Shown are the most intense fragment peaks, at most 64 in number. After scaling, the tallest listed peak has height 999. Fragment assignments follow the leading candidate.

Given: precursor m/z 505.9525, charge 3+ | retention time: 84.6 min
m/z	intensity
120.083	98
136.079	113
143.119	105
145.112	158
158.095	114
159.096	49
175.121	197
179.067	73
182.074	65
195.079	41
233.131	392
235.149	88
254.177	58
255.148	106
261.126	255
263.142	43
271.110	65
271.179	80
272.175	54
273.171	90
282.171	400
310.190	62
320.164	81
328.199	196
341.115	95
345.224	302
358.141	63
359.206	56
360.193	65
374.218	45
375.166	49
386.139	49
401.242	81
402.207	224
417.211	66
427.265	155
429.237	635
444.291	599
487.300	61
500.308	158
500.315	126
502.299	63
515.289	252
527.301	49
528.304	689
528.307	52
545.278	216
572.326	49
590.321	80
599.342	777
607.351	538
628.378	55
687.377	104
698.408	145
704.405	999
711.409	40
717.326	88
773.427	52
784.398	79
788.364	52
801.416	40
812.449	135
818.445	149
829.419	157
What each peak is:
  704.405 y6
  599.342 b4
  528.304 b3
  429.237 b2
  444.291 y4
  607.351 y5
  282.171 b1
  345.224 y3
  175.121 y1
  328.199 y3-17
  500.308 a3
  427.265 y4-17
  818.445 y7
  698.408 b5
  812.449 b6
  158.095 y1-17
  687.377 y6-17
  120.083 imm(F)
  401.242 a2
  271.179 y2-17
  590.321 y5-17
  417.211 int(PYVG)
  360.193 int(PYV)
  254.177 a1
  375.166 int(NPY)
  801.416 y7-17
Suggested sequence: (itraq4)-HFVAVNPYVGLR
Probability correct: 0.99
Precursor error: -8.1 ppm; Intensity explained: 65%; Bond coverage: 10 of 11; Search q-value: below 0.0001; Taxon: Acidithiobacillus ferrooxidans
Probably co-isolated: (itraq4)-QELITAGDWSPR, 3+, precursor 506.26. Ions: b2 402.207, b3 515.289, y4 545.278, b4 628.378, y6 717.326, y7 788.364

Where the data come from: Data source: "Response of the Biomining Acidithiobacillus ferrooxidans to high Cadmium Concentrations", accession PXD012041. The sample comes from Acidithiobacillus ferrooxidans ATCC 53993. Recorded for this sample: strain: ATCC 53993; material: cells; itraq mix: control (114), adapted to 100 mM CdSO4 (115), 60 min shock in 75 mM CdSO4 (116). The digest was prepared with trypsin. MS/MS acquired on TripleTOF 5600.